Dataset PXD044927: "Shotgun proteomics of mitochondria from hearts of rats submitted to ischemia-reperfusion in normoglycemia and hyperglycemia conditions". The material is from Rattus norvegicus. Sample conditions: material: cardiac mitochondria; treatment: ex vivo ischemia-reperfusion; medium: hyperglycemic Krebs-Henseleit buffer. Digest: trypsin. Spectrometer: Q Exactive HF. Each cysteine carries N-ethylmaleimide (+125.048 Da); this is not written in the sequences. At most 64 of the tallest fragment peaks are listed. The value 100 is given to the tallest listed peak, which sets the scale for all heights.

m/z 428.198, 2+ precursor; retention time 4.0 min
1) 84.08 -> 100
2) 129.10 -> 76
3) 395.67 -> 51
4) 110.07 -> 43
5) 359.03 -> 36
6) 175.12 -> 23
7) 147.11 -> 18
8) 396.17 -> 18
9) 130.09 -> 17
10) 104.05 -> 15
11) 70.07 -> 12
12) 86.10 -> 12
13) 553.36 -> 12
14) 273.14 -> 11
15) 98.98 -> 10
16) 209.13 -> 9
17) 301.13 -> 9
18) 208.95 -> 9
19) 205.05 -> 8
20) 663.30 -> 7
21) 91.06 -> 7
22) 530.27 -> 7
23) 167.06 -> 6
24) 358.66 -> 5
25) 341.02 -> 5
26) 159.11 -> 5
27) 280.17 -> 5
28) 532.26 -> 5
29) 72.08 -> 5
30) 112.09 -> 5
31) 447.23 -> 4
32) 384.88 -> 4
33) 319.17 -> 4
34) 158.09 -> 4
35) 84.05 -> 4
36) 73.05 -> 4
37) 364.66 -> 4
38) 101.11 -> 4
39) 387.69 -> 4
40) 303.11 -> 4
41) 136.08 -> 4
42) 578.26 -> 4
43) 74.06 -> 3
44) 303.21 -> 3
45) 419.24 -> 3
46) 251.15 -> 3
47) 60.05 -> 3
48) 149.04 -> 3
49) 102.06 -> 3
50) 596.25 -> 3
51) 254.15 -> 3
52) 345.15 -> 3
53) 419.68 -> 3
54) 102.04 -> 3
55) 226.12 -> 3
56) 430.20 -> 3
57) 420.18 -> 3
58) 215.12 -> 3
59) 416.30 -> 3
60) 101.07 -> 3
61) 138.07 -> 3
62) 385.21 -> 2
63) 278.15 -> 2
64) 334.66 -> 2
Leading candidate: KMGNM(+15.99)MK (fairly confident)
PTMs: oxidation on M5 | Share of listed intensity explained: 38% | Bond coverage: 3 of 6 | Observed mass: 854.381 Da
What each peak is: 84.08 (Imm-K-17); 101.11 (a1); 104.05 (Imm-M); 129.10 (y1-18); 130.09 (y1-17); 147.11 (y1); 278.15 (y2); 419.68 (parent-17^2); 532.26 (y5-64); 596.25 (y5); 663.30 (y6-64)